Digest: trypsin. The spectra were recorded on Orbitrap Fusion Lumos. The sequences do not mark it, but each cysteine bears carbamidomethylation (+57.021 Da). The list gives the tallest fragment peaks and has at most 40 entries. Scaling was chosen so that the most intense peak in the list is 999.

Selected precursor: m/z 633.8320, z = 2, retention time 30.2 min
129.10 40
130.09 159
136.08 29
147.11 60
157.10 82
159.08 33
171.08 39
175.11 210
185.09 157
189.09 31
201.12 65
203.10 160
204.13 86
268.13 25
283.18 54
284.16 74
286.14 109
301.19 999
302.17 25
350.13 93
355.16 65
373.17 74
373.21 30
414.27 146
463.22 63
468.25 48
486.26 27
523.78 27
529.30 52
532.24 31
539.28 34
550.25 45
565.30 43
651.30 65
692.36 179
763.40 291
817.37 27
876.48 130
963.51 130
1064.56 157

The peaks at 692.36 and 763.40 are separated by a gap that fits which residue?
A difference of 71.04 is observed; it matches alanine (A), residue mass 71.04.

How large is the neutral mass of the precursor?
(m/z − 1.00728) × 2 = 1265.649 Da.

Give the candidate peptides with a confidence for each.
{"TTTSLAYDIPGK": 0.99}

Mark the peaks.
147.11 [y1], 204.13 [y2], 301.19 [y3], 414.27 [y4], 529.30 [y5], 692.36 [y6], 763.40 [y7], 876.48 [y8], 963.51 [y9], 1064.56 [y10], 203.10 [b2], 129.10 [y1-H2O], 130.09 [y1-NH3], 283.18 [y3-H2O], 284.16 [y3-NH3], 523.78 [y10-H2O^2+], 185.09 [b2-H2O], 286.14 [b3-H2O], 373.17 [b4-H2O], 486.26 [b5-H2O], 175.11 [a2], 171.08 [int TS-H2O], 189.09 [int TS], 201.12 [int SL], 302.17 [int TSL], 350.13 [int AYD], 373.21 [int TSLA], 463.22 [int LAYD], 136.08 [imm. Y]

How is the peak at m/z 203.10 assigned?
Ion b2 is the peak at m/z 203.10: the first 2 residues (TT), charge 1+.